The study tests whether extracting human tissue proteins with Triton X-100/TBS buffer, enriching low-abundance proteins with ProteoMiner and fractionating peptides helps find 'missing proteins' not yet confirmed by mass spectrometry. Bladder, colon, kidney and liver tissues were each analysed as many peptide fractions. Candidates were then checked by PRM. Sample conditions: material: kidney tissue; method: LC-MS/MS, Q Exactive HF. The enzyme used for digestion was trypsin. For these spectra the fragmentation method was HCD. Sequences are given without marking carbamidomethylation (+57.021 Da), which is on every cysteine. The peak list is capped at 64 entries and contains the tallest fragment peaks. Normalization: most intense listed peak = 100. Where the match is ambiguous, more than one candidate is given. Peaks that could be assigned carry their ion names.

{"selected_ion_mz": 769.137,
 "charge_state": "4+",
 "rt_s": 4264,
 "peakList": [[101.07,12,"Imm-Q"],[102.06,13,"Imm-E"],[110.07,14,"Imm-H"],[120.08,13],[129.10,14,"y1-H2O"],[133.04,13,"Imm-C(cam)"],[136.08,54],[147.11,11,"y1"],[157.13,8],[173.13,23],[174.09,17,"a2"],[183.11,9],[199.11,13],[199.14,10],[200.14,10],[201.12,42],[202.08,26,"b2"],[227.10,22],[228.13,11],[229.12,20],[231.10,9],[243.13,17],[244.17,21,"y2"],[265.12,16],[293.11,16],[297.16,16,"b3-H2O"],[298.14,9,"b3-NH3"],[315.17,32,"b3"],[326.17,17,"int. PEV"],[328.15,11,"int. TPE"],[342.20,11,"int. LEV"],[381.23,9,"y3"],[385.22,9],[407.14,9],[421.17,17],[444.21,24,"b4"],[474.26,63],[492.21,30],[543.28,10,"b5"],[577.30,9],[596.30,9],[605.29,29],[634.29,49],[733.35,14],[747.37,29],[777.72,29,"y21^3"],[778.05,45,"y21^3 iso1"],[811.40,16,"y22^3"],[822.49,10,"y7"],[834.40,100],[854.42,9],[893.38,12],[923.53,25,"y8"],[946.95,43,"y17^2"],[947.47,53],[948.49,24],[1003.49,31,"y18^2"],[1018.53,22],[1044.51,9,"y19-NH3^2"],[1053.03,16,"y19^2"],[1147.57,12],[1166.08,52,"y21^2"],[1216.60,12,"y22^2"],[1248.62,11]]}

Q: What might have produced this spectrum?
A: {"NSLEVVTPEVLGESDHGNCITSLQLHPK": "99%"}
Probable co-eluting peptide: YEQAIQCYTEAISLCPTEK (3+, m/z 768.69): 293.11 (b2) | 421.17 (b3) | 474.26 (y4) | 492.21 (b4) | 605.29 (b5) | 634.29 (y5) | 733.35 (b6) | 747.37 (y6) | 834.40 (y7) | 893.38 (b7) | 1018.53 (y9) | 1147.57 (y10) | 1248.62 (y11)